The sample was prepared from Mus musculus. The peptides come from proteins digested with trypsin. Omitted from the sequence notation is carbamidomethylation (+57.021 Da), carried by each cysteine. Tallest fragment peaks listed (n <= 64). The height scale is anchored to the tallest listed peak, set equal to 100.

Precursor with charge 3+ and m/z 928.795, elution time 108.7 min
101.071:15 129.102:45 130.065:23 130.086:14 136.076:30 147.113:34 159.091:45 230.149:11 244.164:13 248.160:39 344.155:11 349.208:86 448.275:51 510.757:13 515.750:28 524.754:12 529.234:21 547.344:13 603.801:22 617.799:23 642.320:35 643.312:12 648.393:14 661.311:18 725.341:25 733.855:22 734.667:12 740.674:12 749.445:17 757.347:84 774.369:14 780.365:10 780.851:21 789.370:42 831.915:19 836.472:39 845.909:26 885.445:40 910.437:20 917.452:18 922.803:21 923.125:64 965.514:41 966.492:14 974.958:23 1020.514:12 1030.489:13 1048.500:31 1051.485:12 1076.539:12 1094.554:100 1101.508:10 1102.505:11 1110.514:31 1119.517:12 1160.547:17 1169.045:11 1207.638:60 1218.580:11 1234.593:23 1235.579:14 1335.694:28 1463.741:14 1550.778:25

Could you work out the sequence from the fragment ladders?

The precursor is at m/z 928.795, its charge is 3+, and its neutral mass is 2783.363 Da.

Reading the y ions from the C-terminus, with water plus a proton (19.018) as the start:
y1 147.113: +128.095 = K
y2 248.160: +101.047 = T
y3 349.208: +101.048 = T
y4 448.275: +99.067 = V
y5 547.344: +99.069 = V
y6 648.393: +101.049 = T
y7 749.445: +101.052 = T
y8 836.472: +87.027 = S
y9 965.514: +129.042 = E
y10 1094.554: +129.040 = E
y11 1207.638: +113.084 = L/I
y12 1335.694: +128.056 = Q
y13 1463.741: +128.047 = Q
y14 1550.778: +87.037 = S
Mass difference, last y ion to MH+: 1233.59 = residues not identified by this step

In the b series, reading runs from the N-terminus and begins at a proton (1.007):
b? 529.234: +528.227 = residues not identified by this step
b? 642.320: +113.086 = L/I
b? 757.347: +115.027 = D
b? 885.445: +128.098 = K
b? 1048.500: +163.055 = Y
b? 1234.593: +186.093 = W

Combined: [528.227 Da]LDKYWSQQLEESTTVVTTK. These steps give only the mass of each gap. Leu and Ile weigh the same, so both are written L.

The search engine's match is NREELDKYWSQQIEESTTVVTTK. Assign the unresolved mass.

528.227 = NREE (calculated 528.229)
Total: 2783.361 Da calculated, 2783.363 Da from the precursor.

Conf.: 99%
Ions assigned: 147.113 (y(1)+) | 248.160 (y(2)+) | 349.208 (y(3)+) | 448.275 (y(4)+) | 547.344 (y(5)+) | 648.393 (y(6)+) | 749.445 (y(7)+) | 836.472 (y(8)+) | 965.514 (y(9)+) | 1094.554 (y(10)+) | 1207.638 (y(11)+) | 1335.694 (y(12)+) | 1463.741 (y(13)+) | 1550.778 (y(14)+) | 529.234 (b(4)+) | 642.320 (b(5)+) | 757.347 (b(6)+) | 885.445 (b(7)+) | 1048.500 (b(8)+) | 524.754 (b(8)++) | 1234.593 (b(9)+) | 617.799 (b(9)++) | 661.311 (b(10)++) | 725.341 (b(11)++) | 789.370 (b(12)++) | 845.909 (b(13)++) | 910.437 (b(14)++) | 974.958 (b(15)++) | 1119.517 (b(18)++) | 1169.045 (b(19)++) | 1218.580 (b(20)++) | 129.102 (y(1)-H2O+) | 130.086 (y(1)-NH3+) | 230.149 (y(2)-H2O+) | 1076.539 (y(10)-H2O+) | 1030.489 (b(8)-H2O+) | 515.750 (b(8)-H2O++) | 780.365 (b(12)-H2O++) | 780.851 (b(12)-NH3++) | 1110.514 (b(18)-H2O++) | 1160.547 (b(19)-NH3++) | 1020.514 (a(8)+) | 922.803 (prec-H2O+++) | 923.125 (prec-NH3+++) | 344.155 (int(SQQ)) | 101.071 (Q immonium) | 136.076 (Y immonium) | 159.091 (W immonium)